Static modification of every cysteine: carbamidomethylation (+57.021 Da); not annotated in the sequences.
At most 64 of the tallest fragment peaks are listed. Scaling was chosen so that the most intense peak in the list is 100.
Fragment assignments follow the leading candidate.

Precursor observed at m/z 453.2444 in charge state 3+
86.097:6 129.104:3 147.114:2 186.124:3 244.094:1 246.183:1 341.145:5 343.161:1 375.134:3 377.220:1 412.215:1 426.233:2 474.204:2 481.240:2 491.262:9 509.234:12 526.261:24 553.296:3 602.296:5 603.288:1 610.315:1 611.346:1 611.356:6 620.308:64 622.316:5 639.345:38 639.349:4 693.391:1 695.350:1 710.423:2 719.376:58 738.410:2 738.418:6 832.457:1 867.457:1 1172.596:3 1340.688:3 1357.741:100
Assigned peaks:
y1	147.114
y2	246.183
y3	377.220
y4	491.262
y5	620.308
y6	719.376
y7	832.457
y10	1172.596
b2	186.124
b4	412.215
b5	526.261
b6	639.345
b7	738.418
b8	867.457
y5-H2O	602.296
y5-NH3	603.288
b5-NH3	509.234
b6-NH3	622.316
a6	611.346
a7	710.423
internal EN	244.094
internal PEN	341.145
internal VEN	343.161
internal ENM	375.134
internal VENM	474.204
internal PENIV	553.296
imm(L/I)	86.097
Candidate peptides:
#1 GKPENIVENMVK: 0.99
PTMs: none
Elemental formula: C58H100N16O19S
Mass error: +3.1 ppm
Cleavages seen: 9 of 11
Protein match: Elongation factor Ts (tsf, Q3KHB1)
Residues: 208-219
Taxon: Pseudomonas fluorescens
Measured neutral mass: 1356.711 Da
Stretches of unproven order: G1-K2, P3-E4

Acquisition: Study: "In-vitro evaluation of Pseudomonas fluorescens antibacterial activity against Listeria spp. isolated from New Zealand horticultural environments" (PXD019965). This one is from Pseudomonas fluorescens. Experimental condition: material: cells; medium: BHI broth; time: 24 h growth; extract: whole-cell lysate, tryptic digest. Digested with trypsin. Recorded on TripleTOF 6600.